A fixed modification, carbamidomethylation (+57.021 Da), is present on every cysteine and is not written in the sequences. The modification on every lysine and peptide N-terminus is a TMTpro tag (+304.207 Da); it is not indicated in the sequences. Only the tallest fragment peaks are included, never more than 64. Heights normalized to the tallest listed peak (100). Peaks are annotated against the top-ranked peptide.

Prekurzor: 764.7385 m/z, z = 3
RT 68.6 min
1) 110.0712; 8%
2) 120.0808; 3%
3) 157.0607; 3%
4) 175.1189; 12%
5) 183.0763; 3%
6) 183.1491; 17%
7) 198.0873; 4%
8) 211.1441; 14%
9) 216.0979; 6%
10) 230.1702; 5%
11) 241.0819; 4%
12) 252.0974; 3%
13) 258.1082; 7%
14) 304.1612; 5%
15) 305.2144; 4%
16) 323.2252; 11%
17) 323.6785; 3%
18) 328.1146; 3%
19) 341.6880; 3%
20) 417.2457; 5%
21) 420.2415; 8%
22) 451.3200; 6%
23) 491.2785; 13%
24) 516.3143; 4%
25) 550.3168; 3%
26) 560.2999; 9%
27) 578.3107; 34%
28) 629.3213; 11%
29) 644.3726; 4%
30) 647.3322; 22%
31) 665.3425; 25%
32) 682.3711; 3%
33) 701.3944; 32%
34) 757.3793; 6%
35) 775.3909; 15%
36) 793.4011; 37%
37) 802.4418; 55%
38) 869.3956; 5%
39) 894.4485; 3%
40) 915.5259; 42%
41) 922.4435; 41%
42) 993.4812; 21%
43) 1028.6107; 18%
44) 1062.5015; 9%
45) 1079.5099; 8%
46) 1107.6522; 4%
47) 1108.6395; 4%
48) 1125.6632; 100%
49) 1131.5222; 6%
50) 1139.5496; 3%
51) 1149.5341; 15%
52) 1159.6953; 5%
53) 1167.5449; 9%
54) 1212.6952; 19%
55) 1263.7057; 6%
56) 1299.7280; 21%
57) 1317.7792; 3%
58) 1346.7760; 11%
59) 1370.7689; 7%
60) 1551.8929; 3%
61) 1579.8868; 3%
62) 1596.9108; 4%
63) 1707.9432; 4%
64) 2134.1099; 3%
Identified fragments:
m/z 175.1189: y(1)
m/z 183.1491: int. PL-CO
m/z 198.0873: int. SQ-H2O
m/z 211.1441: int. PL
m/z 216.0979: int. SQ
m/z 258.1082: int. QE
m/z 304.1612: y(2)
m/z 305.2144: whole tag
m/z 417.2457: y(3)
m/z 420.2415: b(1)
m/z 491.2785: b(2)
m/z 516.3143: y(4)
m/z 550.3168: a(3)
m/z 560.2999: b(3)-H2O
m/z 578.3107: b(3)
m/z 644.3726: y(5)
m/z 647.3322: b(4)-H2O
m/z 665.3425: b(4)
m/z 701.3944: y(6)
m/z 775.3909: b(5)-H2O
m/z 793.4011: b(5)
m/z 802.4418: y(7)
m/z 894.4485: a(6)
m/z 915.5259: y(8)
m/z 922.4435: b(6)
m/z 993.4812: b(7)
m/z 1028.6107: y(9)
m/z 1062.5015: b(8)-H2O
m/z 1107.6522: y(10)-H2O
m/z 1108.6395: y(10)-NH3
m/z 1125.6632: y(10)
m/z 1139.5496: a(9)
m/z 1149.5341: b(9)-H2O
m/z 1167.5449: b(9)
m/z 1212.6952: y(11)
m/z 1299.7280: y(12)
m/z 1370.7689: y(13)
Match: DASSQEASSPLLTGQVLER
Chance of being right: 99%
Mods: only the fixed ones
Calculated monoisotopic mass: 2291.1930 Da
Precursor error: +0.3 ppm
Cleavages seen: 18 of 18
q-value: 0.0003
Protein: Conserved oligomeric Golgi complex subunit 2 (Cog2, A6KJ08)
Residues: 154-172
Taxon: Rattus norvegicus
Measured neutral mass: 2291.194 Da

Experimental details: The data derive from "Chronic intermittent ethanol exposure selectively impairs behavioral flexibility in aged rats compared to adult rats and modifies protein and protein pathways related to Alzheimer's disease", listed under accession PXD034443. The sample comes from Rattus norvegicus. The sample: material: hippocampus; time: young adult (8 weeks old at start); tmt mix: ethanol gavage and water gavage rats; fraction: 15. enzyme=trypsin. The measurements were made on Q Exactive HF.